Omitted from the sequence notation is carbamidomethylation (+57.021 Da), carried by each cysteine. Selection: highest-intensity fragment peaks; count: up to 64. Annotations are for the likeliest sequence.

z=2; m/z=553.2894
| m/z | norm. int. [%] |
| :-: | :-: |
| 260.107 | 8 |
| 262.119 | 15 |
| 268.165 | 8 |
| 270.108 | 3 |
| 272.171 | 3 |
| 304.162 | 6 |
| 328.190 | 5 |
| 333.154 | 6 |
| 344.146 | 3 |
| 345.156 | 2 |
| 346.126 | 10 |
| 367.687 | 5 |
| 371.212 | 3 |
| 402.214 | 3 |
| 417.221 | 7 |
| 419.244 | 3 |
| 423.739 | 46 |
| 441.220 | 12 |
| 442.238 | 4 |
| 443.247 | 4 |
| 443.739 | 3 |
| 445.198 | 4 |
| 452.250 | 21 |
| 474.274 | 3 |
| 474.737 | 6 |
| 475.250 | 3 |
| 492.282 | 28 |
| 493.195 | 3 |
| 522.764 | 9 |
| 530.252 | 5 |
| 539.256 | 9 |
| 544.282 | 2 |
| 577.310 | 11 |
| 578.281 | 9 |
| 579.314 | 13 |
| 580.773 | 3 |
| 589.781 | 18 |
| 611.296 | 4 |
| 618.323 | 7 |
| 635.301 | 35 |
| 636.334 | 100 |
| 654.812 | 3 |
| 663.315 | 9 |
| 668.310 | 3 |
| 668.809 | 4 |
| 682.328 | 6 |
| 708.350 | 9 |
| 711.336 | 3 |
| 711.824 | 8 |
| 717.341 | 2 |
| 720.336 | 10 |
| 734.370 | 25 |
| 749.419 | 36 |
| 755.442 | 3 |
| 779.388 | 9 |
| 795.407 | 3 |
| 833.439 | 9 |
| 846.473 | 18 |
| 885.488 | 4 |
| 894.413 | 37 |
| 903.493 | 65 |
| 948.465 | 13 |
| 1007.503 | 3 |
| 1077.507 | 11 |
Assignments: 492.282 is y4 | 579.314 is y5 +S | 636.334 is y6 +G | 749.419 is y7 +I | 846.473 is y8 +P | 423.739 is y8++ | 903.493 is y9 +G | 452.250 is y9++ | 260.107 is b3 +AMG | 474.274 is y4-H2O | 475.250 is y4-NH3 | 618.323 is y6-H2O | 885.488 is y9-H2O | 443.247 is y9-H2O++ | 443.739 is y9-NH3++ | 544.282 is precursor-H2O++ | 268.165 is GPI internal
Leading candidate: AMGPIGSPFTK (confidence 99%)
Formula: C50H80N12O14S
Theoretical neutral mass: 1104.5638 Da
Mass error: +0.4 ppm
Explained intensity: 50%
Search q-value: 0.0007
Protein match: Phosphoenolpyruvate carboxykinase [GTP] (pckG, A0AAE6KWQ7)
Taxon: Myxococcus xanthus
Precursor neutral mass: 1104.564 Da
Peptide ends: one end was not made by the enzyme

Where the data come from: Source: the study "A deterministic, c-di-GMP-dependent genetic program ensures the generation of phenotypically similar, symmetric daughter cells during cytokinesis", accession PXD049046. The material is from Myxococcus xanthus. Sample details: material: cells; treatment: biotin 100 µM and cephalexin 35 µg/ml; time: 4 h; medium: 1% CTT liquid medium; extract: streptavidin enrichment of biotinylated proteins, on-bead tryptic digest. Protease: trypsin. MS2 spectra: HCD, acquired on Orbitrap Exploris 480.